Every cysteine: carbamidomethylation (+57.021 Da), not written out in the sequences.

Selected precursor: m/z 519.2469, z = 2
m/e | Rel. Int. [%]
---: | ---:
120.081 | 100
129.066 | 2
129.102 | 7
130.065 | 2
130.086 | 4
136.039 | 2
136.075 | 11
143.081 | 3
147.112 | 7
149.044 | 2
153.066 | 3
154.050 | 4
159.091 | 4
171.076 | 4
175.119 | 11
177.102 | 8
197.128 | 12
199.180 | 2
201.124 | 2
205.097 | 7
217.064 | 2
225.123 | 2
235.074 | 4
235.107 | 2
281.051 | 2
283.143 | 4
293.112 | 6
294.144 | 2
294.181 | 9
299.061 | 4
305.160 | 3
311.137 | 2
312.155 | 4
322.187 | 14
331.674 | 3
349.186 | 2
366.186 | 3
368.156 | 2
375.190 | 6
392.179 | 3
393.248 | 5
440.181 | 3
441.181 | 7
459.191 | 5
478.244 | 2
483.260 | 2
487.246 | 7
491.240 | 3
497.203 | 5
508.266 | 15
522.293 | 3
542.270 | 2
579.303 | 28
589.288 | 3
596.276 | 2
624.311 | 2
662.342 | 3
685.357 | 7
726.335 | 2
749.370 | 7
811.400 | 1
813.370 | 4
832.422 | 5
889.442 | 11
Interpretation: (-17.03)-QISM(+15.99)AWFR
Assignment confidence: very high, 99%
Runners-up: none close
Modifications: cyclisation to pyroglutamate on the N-terminus and oxidation on M4
Theoretical neutral mass: 1036.4800 Da
Precursor error: -0.8 ppm
Share of listed intensity explained: 59%
Bond coverage: 6 of 7
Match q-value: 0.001
Measured neutral mass: 1036.479 Da
Residues whose order the peaks leave open: Q1-I2
Peak annotations: 120.081 is immonium F; 159.091 is immonium W; 175.119 is y1; 197.128 is a2; 201.124 is internal-IS; 217.064 is internal-SM(+15.99)-H2O; 225.123 is b2; 235.074 is internal-SM(+15.99); 294.144 is b3-H2O; 305.160 is y2-NH3; 312.155 is b3; 322.187 is y2; 441.181 is b4-H2O; 459.191 is b4; 487.246 is precursor-CH4SO^2; 491.240 is y3-NH3; 508.266 is y3; 579.303 is y4; 662.342 is y5-CH4SO; 726.335 is y5; 749.370 is y6-CH4SO; 813.370 is y6

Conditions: Protease: trypsin. The peptide ions were fragmented by HCD; the mass spectrometer was Q Exactive HF.